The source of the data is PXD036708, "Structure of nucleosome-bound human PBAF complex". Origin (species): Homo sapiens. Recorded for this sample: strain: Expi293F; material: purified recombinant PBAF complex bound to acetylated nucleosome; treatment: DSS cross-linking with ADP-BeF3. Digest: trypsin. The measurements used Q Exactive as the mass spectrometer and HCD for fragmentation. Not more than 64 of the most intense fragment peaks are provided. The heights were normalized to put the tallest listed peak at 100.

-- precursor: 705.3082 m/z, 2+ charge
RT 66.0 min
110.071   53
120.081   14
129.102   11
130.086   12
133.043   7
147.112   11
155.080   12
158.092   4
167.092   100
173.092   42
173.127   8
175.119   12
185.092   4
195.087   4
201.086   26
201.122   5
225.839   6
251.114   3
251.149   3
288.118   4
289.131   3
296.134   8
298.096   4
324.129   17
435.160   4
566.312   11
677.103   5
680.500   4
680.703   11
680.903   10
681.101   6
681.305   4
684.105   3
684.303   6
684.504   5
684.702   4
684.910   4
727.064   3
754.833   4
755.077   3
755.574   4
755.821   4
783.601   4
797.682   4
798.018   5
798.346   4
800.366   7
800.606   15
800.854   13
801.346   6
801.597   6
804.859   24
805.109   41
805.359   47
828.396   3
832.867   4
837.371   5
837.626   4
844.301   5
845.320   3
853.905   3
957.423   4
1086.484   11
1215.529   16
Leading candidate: H(cam)EEEFDLFMR
Match probability: 0.45
Alternative assignments: (cam)-HEEEFDLFMR 0.45
Source protein: SWI/SNF-related matrix-associated actin-dependent regulator of chromatin subfamily A member 4 (SMARCA4, P51532); Position in protein: 1309-1318; Organism: Homo sapiens
Peak labels (best match):
110.071   53 imm(H)
120.081   14 imm(F)
129.102   11 unassigned
130.086   12 unassigned
133.043   7 unassigned
147.112   11 unassigned
155.080   12 unassigned
158.092   4 y_1-NH3
167.092   100 a_1
173.092   42 unassigned
173.127   8 unassigned
175.119   12 y_1
185.092   4 unassigned
195.087   4 unassigned
201.086   26 unassigned
201.122   5 unassigned
225.839   6 unassigned
251.114   3 unassigned
251.149   3 unassigned
288.118   4 unassigned
289.131   3 y_2-NH3
296.134   8 a_2
298.096   4 unassigned
324.129   17 b_2
435.160   4 b_3-H2O
566.312   11 y_4
677.103   5 unassigned
680.500   4 unassigned
680.703   11 unassigned
680.903   10 unassigned
681.101   6 unassigned
681.305   4 unassigned
684.105   3 unassigned
684.303   6 unassigned
684.504   5 unassigned
684.702   4 unassigned
684.910   4 unassigned
727.064   3 unassigned
754.833   4 unassigned
755.077   3 unassigned
755.574   4 unassigned
755.821   4 unassigned
783.601   4 unassigned
797.682   4 unassigned
798.018   5 unassigned
798.346   4 unassigned
800.366   7 unassigned
800.606   15 unassigned
800.854   13 unassigned
801.346   6 unassigned
801.597   6 unassigned
804.859   24 unassigned
805.109   41 unassigned
805.359   47 unassigned
828.396   3 y_6
832.867   4 unassigned
837.371   5 unassigned
837.626   4 unassigned
844.301   5 b_6
845.320   3 unassigned
853.905   3 unassigned
957.423   4 unassigned
1086.484   11 y_8
1215.529   16 y_9